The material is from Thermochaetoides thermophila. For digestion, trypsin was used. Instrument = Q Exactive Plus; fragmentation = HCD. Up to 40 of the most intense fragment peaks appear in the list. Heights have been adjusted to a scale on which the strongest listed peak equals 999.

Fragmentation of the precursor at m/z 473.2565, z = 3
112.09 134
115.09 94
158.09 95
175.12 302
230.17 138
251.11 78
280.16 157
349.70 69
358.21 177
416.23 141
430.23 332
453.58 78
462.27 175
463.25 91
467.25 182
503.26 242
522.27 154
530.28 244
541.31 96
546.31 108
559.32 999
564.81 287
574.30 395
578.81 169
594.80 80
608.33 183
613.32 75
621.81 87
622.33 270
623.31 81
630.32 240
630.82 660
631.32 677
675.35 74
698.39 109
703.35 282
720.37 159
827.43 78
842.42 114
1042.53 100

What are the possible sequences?
[TMT6plex]-EGSAERPSLSR
Est. probability: 99%

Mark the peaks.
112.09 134 immonium R-NH3
115.09 94 unassigned
158.09 95 y1-NH3
175.12 302 y1
230.17 138 intact tag
251.11 78 unassigned
280.16 157 y5++
349.70 69 y6-NH3++
358.21 177 y6++
416.23 141 b2
430.23 332 b6++
453.58 78 unassigned
462.27 175 y4
463.25 91 unassigned
467.25 182 precursor-H2O+++
503.26 242 b3
522.27 154 b8++
530.28 244 y10++
541.31 96 y5-H2O
546.31 108 a4
559.32 999 y5
564.81 287 unassigned
574.30 395 b4
578.81 169 b9++
594.80 80 unassigned
608.33 183 unassigned
613.32 75 b10-H2O++
621.81 87 unassigned
622.33 270 b10++
623.31 81 unassigned
630.32 240 unassigned
630.82 660 unassigned
631.32 677 unassigned
675.35 74 a5
698.39 109 y6-NH3
703.35 282 b5
720.37 159 unassigned
827.43 78 y7-NH3
842.42 114 b6-NH3
1042.53 100 y10-NH3

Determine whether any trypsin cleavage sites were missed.
Missed sites: 0.

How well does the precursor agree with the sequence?
Calculated m/z 473.2581 implies an error of -3.3 ppm.

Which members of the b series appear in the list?
b2, b3, b4, b5, b6, b8, b9 and b10.

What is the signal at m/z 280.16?
The ion at m/z 280.16 is y5++, corresponding to the last 5 residues (PSLSR), charge 2+.